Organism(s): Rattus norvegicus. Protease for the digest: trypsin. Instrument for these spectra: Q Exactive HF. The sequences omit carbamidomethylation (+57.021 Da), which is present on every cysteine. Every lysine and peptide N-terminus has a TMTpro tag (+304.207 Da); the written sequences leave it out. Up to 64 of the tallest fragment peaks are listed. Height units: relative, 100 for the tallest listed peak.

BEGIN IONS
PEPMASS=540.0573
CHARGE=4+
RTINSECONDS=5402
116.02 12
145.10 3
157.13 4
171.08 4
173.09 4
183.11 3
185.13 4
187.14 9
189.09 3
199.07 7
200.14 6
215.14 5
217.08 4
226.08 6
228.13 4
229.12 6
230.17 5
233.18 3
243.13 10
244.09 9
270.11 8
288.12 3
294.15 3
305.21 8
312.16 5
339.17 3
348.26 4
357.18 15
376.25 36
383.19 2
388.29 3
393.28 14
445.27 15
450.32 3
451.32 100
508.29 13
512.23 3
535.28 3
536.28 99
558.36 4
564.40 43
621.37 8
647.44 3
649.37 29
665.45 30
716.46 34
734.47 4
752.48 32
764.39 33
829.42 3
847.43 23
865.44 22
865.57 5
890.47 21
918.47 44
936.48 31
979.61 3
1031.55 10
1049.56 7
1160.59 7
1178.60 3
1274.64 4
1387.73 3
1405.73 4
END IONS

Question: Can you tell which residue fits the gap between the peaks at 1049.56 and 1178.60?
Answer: Difference 129.04, in line with glutamate (E) (residue mass 129.04).

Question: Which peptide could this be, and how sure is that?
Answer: ACIDTALENLSTLK
Assignment confidence: almost certain, 99%

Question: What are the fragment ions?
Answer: TA-CO internal = 145.10, AL-CO internal = 157.13, ST-H2O internal = 171.08, TA internal = 173.09, AL internal = 185.13, TL-CO internal = 187.14, ST internal = 189.09, DT-H2O internal = 199.07, NL-CO internal = 200.14, TL internal = 215.14, DT internal = 217.08, EN-H2O internal = 226.08, NL internal = 228.13, ID internal = 229.12, LE internal = 243.13, EN internal = 244.09, DTA-H2O internal = 270.11, DTA internal = 288.12, cleaved tag = 305.21, LEN-H2O internal = 339.17, a1 = 348.26, LEN internal = 357.18, b1 = 376.25, y1 = 451.32, a2 = 508.29, b2 = 536.28, y2 = 564.40, a3 = 621.37, y3-H2O = 647.44, b3 = 649.37, y3 = 665.45, y4-H2O = 734.47, y4 = 752.48, b4 = 764.39, b5-H2O = 847.43, b5 = 865.44, y5 = 865.57, b6-H2O = 918.47, b6 = 936.48, y6 = 979.61, b7-H2O = 1031.55, b7 = 1049.56, b8-H2O = 1160.59, b8 = 1178.60, b9-H2O = 1274.64, b10-H2O = 1387.73, b10 = 1405.73

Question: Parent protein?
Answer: Fatty acid synthase (Fasn, P12785), residues 1221 to 1234.

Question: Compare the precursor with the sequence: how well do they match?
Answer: The m/z should be 540.0575 in theory, so the error is -0.3 ppm.

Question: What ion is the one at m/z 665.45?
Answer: Ion y3 is the peak at m/z 665.45: the last 3 residues (TLK), charge 1+.

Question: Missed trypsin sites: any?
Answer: None.